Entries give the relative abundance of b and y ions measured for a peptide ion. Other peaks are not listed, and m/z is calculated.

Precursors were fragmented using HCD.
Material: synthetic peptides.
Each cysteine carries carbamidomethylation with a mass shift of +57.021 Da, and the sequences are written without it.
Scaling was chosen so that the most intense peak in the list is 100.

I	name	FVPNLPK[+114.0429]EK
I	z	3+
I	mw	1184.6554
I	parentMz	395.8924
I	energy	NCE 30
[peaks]
147.113;9 <y1>
247.144;12 <b2>
276.155;4 <y2>
308.177;12 <y4++>
344.197;2 <b3>
458.240;3 <b4>
470.267;17 <y7++>
518.293;20 <y3>
571.324;1 <b5>
615.346;100 <y4>
728.430;18 <y5>
842.473;16 <y6>
END

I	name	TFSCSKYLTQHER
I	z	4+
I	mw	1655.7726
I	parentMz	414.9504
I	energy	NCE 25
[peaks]
175.119;3 <y1>
249.123;5 <b2>
304.162;4 <y2>
335.667;3 <y5++>
392.209;3 <y6++>
441.220;18 <y3>
470.226;100 <y11+++>
473.741;5 <y7++>
519.249;38 <y12+++>
537.788;3 <y8++>
569.279;6 <y4>
581.304;24 <y9++>
661.320;14 <y10++>
670.327;9 <y5>
704.836;12 <y11++>
783.411;3 <y6>
946.474;4 <y7>
END

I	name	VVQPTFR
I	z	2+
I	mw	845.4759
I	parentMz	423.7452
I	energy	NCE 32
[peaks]
175.119;28 <y1>
199.144;16 <b2>
260.648;3 <y4++>
322.187;10 <y2>
327.203;2 <b3>
423.235;17 <y3>
520.288;100 <y4>
648.346;45 <y5>
747.415;10 <y6>
END

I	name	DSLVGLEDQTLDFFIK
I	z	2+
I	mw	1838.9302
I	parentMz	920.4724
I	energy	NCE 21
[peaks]
147.113;11 <y1>
260.197;7 <y2>
316.150;46 <b3>
407.265;14 <y3>
415.219;32 <b4>
472.240;11 <b5>
554.334;11 <y4>
585.324;14 <b6>
669.361;14 <y5>
713.367;4 <y12++>
714.367;7 <b7>
762.901;36 <y13++>
782.445;4 <y6>
819.443;11 <y14++>
883.492;14 <y7>
1011.551;7 <y8>
1126.578;25 <y9>
1171.584;4 <b11>
1255.620;54 <y10>
1368.705;14 <y11>
1425.726;100 <y12>
1524.794;11 <y13>
END

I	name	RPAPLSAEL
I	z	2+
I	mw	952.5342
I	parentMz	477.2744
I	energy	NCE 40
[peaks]
132.102;91 <y1>
211.629;8 <b4++>
254.161;29 <b2>
261.145;4 <y2>
311.687;4 <b6++>
325.198;60 <b3>
422.251;8 <b4>
535.335;51 <b5>
622.367;100 <b6>
693.404;94 <b7>
822.447;60 <b8>
END

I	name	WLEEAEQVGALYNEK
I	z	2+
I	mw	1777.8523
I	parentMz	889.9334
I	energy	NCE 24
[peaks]
147.113;13 <y1>
300.171;32 <b2>
390.198;31 <y3>
429.213;24 <b3>
553.262;39 <y4>
629.293;19 <b5>
666.346;35 <y5>
758.336;16 <b6>
794.404;100 <y7>
886.394;17 <b7>
893.473;35 <y8>
985.463;33 <b8>
1021.531;45 <y9>
1113.521;15 <b10>
1150.574;46 <y10>
1221.611;49 <y11>
1350.654;37 <y12>
1479.696;54 <y13>
END

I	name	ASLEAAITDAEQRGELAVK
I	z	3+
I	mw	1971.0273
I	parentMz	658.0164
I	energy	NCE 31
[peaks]
147.113;13 <y1>
159.076;7 <b2>
159.113;1 <y3++>
246.181;10 <y2>
272.160;4 <b3>
317.218;5 <y3>
401.203;9 <b4>
430.302;4 <y4>
450.767;2 <y8++>
472.240;5 <b5>
515.288;2 <y9++>
543.277;3 <b6>
550.807;12 <y10++>
608.320;8 <y11++>
616.366;2 <y6>
658.844;44 <y12++>
715.386;50 <y13++>
750.904;66 <y14++>
786.423;100 <y15++>
850.944;62 <y16++>
900.526;3 <y8>
907.486;15 <y17++>
951.002;3 <y18++>
1029.569;2 <y9>
1072.516;2 <b11>
1100.606;4 <y10>
1215.633;2 <y11>
1316.680;7 <y12>
END

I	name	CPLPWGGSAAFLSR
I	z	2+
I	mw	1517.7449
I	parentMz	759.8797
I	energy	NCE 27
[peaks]
175.119;1 <y1>
258.091;11 <b2>
262.151;2 <y2>
371.175;100 <b3>
375.235;2 <y3>
468.228;3 <b4>
522.303;2 <y4>
526.270;2 <y10++>
574.796;34 <y11++>
593.341;2 <y5>
631.338;25 <y12++>
654.307;4 <b5>
664.378;2 <y6>
679.864;3 <y13++>
711.328;2 <b6>
808.431;7 <y8>
865.453;20 <y9>
1051.532;10 <y10>
1148.585;97 <y11>
1261.669;6 <y12>
END

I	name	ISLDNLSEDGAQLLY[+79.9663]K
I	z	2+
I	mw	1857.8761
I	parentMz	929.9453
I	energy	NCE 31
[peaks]
147.113;12 <y1>
201.123;24 <b2>
390.142;72 <y2>
429.234;11 <b4>
503.227;44 <y3>
543.277;21 <b5>
616.311;29 <y4>
656.361;6 <b6>
744.369;4 <y5>
815.406;11 <y6>
872.436;34 <b8>
987.455;30 <y8>
1116.497;22 <y9>
1203.529;100 <y10>
1316.613;21 <y11>
1430.656;10 <y12>
1545.683;12 <y13>
END

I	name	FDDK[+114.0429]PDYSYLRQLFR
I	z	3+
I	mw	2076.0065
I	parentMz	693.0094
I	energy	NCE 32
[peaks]
175.119;3 <y1>
263.103;4 <b2>
378.130;2 <b3>
541.809;2 <y8++>
620.267;4 <b4>
623.341;24 <y9++>
680.854;5 <y10++>
729.380;100 <y11++>
850.449;10 <y12++>
907.963;10 <y13++>
965.476;7 <y14++>
END

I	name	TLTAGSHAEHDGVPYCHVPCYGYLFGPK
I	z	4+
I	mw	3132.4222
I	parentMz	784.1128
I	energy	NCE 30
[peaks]
215.139;26 <b2>
244.166;4 <y2>
301.187;7 <y3>
316.187;6 <b3>
448.255;7 <y4>
561.340;5 <y5>
589.265;7 <b12++>
601.289;23 <y10++>
611.937;3 <b17+++>
619.953;3 <y15+++>
638.799;6 <b13++>
650.823;2 <y11++>
719.353;2 <y12++>
768.857;2 <b15++>
781.424;7 <y7>
799.368;2 <y13++>
848.873;3 <b16++>
868.391;3 <y22+++>
916.409;5 <y24+++>
917.402;4 <b17++>
929.426;18 <y15++>
940.088;6 <y25+++>
944.488;8 <y8>
973.771;22 <y26+++>
1007.471;5 <y17++>
1064.985;3 <y18++>
1104.518;5 <y9>
1133.514;3 <y19++>
1201.571;100 <y10>
1233.554;3 <y21++>
1276.592;6 <b13>
1300.639;6 <y11>
1437.698;2 <y12>
END

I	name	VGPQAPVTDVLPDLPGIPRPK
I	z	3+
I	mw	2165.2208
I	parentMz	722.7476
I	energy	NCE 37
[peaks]
244.166;5 <y2>
382.208;6 <b4>
382.742;16 <y7++>
439.285;2 <y8++>
453.246;20 <b5>
497.319;35 <y4>
545.324;4 <y10++>
550.298;7 <b6>
610.404;4 <y5>
649.367;7 <b7>
667.425;18 <y6>
750.414;2 <b8>
764.478;100 <y7>
865.441;19 <b9>
877.562;42 <y8>
964.510;7 <b10>
992.589;8 <y9>
1077.594;3 <b11>
1089.641;63 <y10>
1202.726;7 <y11>
1301.794;2 <y12>
1416.821;1 <y13>
1517.869;1 <y14>
END